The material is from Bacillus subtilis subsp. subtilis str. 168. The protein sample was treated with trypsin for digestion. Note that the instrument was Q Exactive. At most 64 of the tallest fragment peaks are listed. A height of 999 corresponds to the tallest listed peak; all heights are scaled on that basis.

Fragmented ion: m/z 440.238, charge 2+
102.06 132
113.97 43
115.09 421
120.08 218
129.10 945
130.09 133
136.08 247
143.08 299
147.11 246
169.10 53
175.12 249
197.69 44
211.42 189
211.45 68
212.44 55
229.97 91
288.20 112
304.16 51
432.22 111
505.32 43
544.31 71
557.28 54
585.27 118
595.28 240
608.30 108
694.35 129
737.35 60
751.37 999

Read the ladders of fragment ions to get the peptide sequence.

The precursor has m/z 440.238 and charge 2+, which gives a neutral mass of 878.461 Da.

y ladder, read from the C-terminal end, beginning with water plus a proton (19.018):
y1 175.12: +156.10 = R
y2 304.16: +129.04 = E
y3 432.22: +128.06 = Q
y4 595.28: +163.06 = Y
y5 694.35: +99.07 = V
y6 751.37: +57.02 = G
Whole peptide (MH+) minus the last y ion: 128.10 = K

The match is the peptide KGVYQER. Its calculated mass is 878.461 Da.

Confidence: very high, 99%
Interpreted peaks: y1 +R at 175.12, y2 +E at 304.16, y3 +Q at 432.22, y4 +Y at 595.28, y5 +V at 694.35, y6 +G at 751.37, b2-NH3 at 169.10, imm. E at 102.06, imm. Y at 136.08